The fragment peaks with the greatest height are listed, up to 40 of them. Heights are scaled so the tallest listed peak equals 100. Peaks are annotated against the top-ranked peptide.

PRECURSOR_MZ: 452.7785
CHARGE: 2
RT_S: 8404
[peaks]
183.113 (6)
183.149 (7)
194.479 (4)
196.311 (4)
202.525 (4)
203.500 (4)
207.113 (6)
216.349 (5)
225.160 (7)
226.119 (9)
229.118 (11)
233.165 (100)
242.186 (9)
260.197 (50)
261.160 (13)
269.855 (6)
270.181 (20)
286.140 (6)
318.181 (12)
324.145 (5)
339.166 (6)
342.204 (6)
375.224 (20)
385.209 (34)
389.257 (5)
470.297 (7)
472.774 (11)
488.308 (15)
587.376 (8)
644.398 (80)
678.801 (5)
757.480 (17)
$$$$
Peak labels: {"229.118": "int ID", "233.165": "a2", "242.186": "y2-18", "260.197": "y2", "261.160": "b2", "270.181": "int LGV", "318.181": "b3", "342.204": "int IDL", "375.224": "y3", "385.209": "int GVID", "470.297": "y4-18", "488.308": "y4", "587.376": "y5", "644.398": "y6", "757.480": "y7"}
What it could be:
* FLGVIDLK: 0.99
Molecular formula: C44H73N9O11; Calculated monoisotopic mass: 903.5430 Da; Explained intensity: 80%; Backbone bonds with an ion: 6 of 7; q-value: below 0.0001; Organism: Chlorobaculum tepidum; Neutral mass: 903.542 Da

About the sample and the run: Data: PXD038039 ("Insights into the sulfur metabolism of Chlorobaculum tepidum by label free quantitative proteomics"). Origin (species): Chlorobaculum tepidum TLS. The sample: material: whole cell lysate; time: 40 hours post incubation. Protease used: trypsin. Fragmentation by HCD.